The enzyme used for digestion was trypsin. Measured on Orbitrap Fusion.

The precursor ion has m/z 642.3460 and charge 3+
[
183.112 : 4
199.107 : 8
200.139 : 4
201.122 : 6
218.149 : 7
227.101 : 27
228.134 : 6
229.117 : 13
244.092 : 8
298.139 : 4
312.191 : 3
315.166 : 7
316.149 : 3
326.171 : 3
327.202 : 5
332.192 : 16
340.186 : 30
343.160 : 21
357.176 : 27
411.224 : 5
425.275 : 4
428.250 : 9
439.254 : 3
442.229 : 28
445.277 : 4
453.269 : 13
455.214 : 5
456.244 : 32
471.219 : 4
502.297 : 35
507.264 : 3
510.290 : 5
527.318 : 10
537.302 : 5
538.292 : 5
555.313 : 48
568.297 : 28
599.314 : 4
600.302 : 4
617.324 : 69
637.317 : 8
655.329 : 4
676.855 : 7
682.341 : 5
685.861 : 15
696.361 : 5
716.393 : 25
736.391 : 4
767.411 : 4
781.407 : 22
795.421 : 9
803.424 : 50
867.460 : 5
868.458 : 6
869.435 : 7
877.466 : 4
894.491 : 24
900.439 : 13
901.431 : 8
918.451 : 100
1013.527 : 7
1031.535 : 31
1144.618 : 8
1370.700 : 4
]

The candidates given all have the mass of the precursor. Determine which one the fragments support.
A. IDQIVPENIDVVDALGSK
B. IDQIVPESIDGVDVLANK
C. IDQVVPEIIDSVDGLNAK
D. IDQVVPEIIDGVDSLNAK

IDQVVPEIIDSVDGLNAK, choice C. In terms of matched b and y ions, the counts are 3 for A, 5 for B, 17 for C and 15 for D.

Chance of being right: 99%
Peak labels:
y2: 218.149
y3: 332.192
y4: 445.277
y5: 502.297
y6: 617.324
y7: 716.393
y8: 803.424
y9: 918.451
y10: 1031.535
y11: 1144.618
y13 2+: 685.861
b2: 229.117
b3: 357.176
b4: 456.244
b5: 555.313
b7: 781.407
b8: 894.491
y2-H2O: 200.139
y3-NH3: 315.166
y4-NH3: 428.250
y6-H2O: 599.314
y6-NH3: 600.302
y9-H2O: 900.439
y9-NH3: 901.431
y10-H2O: 1013.527
y10-H2O 2+: 507.264
y13-H2O 2+: 676.855
b5-H2O: 537.302
b8-NH3: 877.466
a2: 201.122
a5: 527.318
internal PE-CO: 199.107
internal PE: 227.101
internal QV: 228.134
internal DQ: 244.092
internal IDS-H2O: 298.139
internal IDS: 316.149
internal VPE: 326.171
internal QVV: 327.202
internal PEI: 340.186
internal DQV: 343.160
internal VPEI: 439.254
internal DQVV: 442.229
internal PEII: 453.269
internal PEIID: 568.297
internal PEIIDS: 655.329